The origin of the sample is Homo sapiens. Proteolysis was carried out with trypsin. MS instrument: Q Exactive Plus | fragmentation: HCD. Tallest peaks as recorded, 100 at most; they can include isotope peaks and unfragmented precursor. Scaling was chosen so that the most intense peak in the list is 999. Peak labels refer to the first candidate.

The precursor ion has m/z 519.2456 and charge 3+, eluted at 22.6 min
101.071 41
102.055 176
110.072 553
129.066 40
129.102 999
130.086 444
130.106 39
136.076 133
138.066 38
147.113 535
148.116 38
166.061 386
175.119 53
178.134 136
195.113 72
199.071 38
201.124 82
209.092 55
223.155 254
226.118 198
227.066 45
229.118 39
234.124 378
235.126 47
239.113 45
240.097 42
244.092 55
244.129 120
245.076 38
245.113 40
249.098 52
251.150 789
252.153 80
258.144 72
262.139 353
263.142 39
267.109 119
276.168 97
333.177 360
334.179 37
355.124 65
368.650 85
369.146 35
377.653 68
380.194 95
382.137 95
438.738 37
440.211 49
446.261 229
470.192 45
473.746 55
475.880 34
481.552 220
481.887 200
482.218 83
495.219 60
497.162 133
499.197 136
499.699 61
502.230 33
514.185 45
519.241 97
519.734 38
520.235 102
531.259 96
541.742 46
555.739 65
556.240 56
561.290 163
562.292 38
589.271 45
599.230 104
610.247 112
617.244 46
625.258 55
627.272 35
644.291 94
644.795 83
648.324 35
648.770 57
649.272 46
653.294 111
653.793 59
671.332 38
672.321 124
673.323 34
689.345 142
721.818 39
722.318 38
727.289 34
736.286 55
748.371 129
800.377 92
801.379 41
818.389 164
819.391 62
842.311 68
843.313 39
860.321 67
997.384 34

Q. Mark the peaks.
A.
immonium Q: 101.071
immonium E: 102.055
immonium H: 110.072
y1-18: 129.102
y1-17: 130.086
y1-18 13C: 130.106
y1: 147.113
y1 13C: 148.116
internal-DI-28: 201.124
a2: 223.155
internal-ED-18: 227.066
internal-DI: 229.118
internal-HE-28: 239.113
internal-QD: 244.092
y2-18: 244.129
internal-ED: 245.076
y2-17: 245.113
internal-HE-18: 249.098
b2: 251.150
b2 13C: 252.153
internal-KE: 258.144
y2: 262.139
y2 13C: 263.142
internal-HE: 267.109
y3: 333.177
y3 13C: 334.179
b3: 380.194
internal-HED: 382.137
y4: 446.261
y8^2+: 473.746
y12^3+: 481.552
y12^3+ 13C: 481.887
y12^3+ 13C2: 482.218
b4: 495.219
internal-HEDD: 497.162
y9^2+: 531.259
b9^2+: 555.739
b9^2+ 13C: 556.240
y5: 561.290
y5 13C: 562.292
b5: 610.247
y11-18^2+: 644.291
y11-18^2+ 13C: 644.795
y11^2+: 653.294
y11^2+ 13C: 653.793
y6-18: 671.332
y6-17: 672.321
y6-17 13C: 673.323
y6: 689.345
y12^2+: 721.818
y12^2+ 13C: 722.318
y7-18: 800.377
y7-18 13C: 801.379
y7: 818.389
y7 13C: 819.391

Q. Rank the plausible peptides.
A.
#1 LHEDDKEQDIADK (confidence 99%)